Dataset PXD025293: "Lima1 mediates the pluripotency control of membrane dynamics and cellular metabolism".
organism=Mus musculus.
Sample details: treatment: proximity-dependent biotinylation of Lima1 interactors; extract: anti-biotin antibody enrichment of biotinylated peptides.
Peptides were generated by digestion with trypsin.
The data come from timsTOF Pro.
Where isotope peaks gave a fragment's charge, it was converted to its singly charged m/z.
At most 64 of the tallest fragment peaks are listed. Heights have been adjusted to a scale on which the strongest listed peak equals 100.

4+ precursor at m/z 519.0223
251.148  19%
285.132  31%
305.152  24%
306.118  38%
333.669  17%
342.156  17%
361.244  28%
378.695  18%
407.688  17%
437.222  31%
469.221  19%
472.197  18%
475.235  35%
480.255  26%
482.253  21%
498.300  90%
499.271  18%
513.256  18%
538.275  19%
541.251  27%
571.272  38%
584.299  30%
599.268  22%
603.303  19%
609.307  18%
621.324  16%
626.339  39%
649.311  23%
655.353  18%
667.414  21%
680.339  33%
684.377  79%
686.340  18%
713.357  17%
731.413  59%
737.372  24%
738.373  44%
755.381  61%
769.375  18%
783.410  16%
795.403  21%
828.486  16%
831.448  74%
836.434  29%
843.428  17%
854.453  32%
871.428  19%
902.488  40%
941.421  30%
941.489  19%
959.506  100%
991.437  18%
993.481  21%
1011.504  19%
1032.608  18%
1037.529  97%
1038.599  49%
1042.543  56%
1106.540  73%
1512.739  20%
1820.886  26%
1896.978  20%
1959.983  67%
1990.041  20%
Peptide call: IAQGHFLTVM(+15.99)GAFWHLTK, 0.85 or IAQGHFTLVM(+15.99)GAFWHLTK, 0.10
The order of two neighbouring residues is in doubt.
Precursor mass error: -3.1 ppm | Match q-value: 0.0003 | Observed mass: 2072.060 Da | Order taken from the database: A2-T8, T17-K18
Assigned peaks for the first candidate:
| m/z | ion |
|---|---|
| 342.156 | int GHF |
| 361.244 | y3 |
| 480.255 | y8²⁺ |
| 498.300 | y4 |
| 538.275 | int WHLT |
| 584.299 | int FWHL |
| 603.303 | y10²⁺ |
| 609.307 | b16³⁺ |
| 684.377 | y5 |
| 686.340 | b13-H2O²⁺ |
| 831.448 | y6 |
| 843.428 | y14-H2O²⁺ |
| 902.488 | y7 |
| 941.489 | y8-H2O |
| 959.506 | y8 |
| 1042.543 | y9-CH4SO |
| 1106.540 | y9 |
| 1959.983 | y17 |